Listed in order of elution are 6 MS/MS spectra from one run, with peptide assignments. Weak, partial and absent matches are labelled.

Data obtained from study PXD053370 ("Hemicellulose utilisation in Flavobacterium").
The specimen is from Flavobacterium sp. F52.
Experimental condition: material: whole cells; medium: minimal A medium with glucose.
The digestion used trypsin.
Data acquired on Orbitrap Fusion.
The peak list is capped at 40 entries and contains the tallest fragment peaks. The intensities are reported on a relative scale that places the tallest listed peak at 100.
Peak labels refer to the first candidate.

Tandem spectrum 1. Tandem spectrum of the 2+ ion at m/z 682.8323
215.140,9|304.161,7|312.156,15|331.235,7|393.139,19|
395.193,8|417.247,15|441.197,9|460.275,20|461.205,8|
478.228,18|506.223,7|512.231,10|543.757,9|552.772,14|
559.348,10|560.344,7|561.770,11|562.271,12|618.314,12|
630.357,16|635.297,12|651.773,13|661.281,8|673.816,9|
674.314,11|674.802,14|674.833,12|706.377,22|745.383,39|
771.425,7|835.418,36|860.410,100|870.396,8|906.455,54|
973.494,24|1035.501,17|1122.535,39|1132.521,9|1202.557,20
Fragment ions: [(331.235, "y3"), (460.275, "y4"), (559.348, "y5"), (706.377, "y6"), (835.418, "y7"), (906.455, "y8"), (1035.501, "y9"), (1122.535, "y10"), (561.770, "y10++"), (618.314, "y11++"), (771.425, "y7-CH4SO"), (552.772, "y10-H2O++"), (312.156, "b3-H2O"), (441.197, "b4-H2O"), (512.231, "b5-H2O"), (215.140, "a2"), (673.816, "prec-H2O++"), (674.314, "prec-NH3++"), (562.271, "y10++ 13C")]
Proposed sequence: EISEAEM[Oxidation]VEAIK (0.99)

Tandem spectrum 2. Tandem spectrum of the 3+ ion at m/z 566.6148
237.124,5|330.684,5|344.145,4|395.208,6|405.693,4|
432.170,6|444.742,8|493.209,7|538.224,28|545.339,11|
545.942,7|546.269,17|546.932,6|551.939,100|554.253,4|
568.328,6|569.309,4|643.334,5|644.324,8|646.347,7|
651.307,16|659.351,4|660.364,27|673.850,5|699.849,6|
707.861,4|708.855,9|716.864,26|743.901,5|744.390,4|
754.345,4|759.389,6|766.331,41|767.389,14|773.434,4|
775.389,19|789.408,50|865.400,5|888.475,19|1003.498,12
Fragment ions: none made
Proposed sequence: none found

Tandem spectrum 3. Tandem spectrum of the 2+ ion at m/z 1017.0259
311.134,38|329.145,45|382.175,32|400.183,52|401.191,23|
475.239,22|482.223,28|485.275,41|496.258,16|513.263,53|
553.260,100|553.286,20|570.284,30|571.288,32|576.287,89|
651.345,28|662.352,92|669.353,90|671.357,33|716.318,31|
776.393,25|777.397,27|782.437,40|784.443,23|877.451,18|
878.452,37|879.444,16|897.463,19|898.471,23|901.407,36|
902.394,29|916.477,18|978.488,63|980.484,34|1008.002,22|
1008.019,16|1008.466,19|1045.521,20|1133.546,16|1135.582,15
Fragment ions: none made
Proposed sequence: no peptide assigned
Several fragments fit a peptide of similar m/z: EAQALGVLDGVTTNPSLM[Oxidation]AK (2+), giving b3 329.145, b4 400.183, b5 513.263, y6 662.352, b7 669.353, y7 776.393, b8 782.437, y8 877.451, b9 897.463, y9 978.488

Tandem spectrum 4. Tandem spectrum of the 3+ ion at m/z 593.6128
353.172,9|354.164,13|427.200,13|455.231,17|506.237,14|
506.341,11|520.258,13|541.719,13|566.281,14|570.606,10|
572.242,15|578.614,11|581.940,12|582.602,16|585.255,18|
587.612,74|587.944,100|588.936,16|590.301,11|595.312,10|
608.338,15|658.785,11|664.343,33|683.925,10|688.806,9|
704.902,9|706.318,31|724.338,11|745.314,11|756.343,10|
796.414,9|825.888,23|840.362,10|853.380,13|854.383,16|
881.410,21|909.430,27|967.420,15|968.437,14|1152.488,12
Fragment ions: [(664.343, "y5"), (909.430, "y7"), (825.888, "y14++"), (688.806, "y11-NH3++"), (506.237, "b5-NH3"), (706.318, "b7-NH3"), (353.172, "b7-H2O++"), (853.380, "b8-NH3"), (427.200, "b8-NH3++"), (967.420, "b9-NH3"), (585.255, "b11-NH3++"), (658.785, "b12-NH3++"), (587.612, "prec-H2O+++"), (587.944, "prec-NH3+++")]
Proposed sequence: QGSLHEAFNMAM[Oxidation]LWK (0.55) or something else (0.45)

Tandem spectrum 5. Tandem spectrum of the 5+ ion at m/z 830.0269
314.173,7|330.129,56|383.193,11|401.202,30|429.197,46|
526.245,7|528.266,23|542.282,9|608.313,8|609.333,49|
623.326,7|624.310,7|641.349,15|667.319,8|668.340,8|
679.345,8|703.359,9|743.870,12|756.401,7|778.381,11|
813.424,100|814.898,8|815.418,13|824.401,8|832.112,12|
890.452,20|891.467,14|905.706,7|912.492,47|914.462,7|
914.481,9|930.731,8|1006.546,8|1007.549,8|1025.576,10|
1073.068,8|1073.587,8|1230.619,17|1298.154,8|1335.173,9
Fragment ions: [(609.333, "y5"), (756.401, "y6"), (813.424, "y7"), (912.492, "y8"), (1025.576, "y9"), (1335.173, "y25++"), (890.452, "y25+++"), (330.129, "b3"), (429.197, "b4"), (528.266, "b5"), (641.349, "b6"), (401.202, "a4"), (314.173, "internal-DVV")]
Proposed sequence: VDDVVIVSGHNLGTAPIEDAINEHPAVAESAIVGFPHDIK (0.90)

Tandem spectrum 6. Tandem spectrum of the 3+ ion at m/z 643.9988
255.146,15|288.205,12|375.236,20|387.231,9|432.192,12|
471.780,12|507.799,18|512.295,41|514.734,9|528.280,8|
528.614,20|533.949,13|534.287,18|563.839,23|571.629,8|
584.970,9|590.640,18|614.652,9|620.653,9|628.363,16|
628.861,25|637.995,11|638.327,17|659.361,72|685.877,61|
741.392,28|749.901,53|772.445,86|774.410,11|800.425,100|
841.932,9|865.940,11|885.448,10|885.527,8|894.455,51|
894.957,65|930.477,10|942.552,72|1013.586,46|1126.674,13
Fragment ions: none made
Proposed sequence: no peptide assigned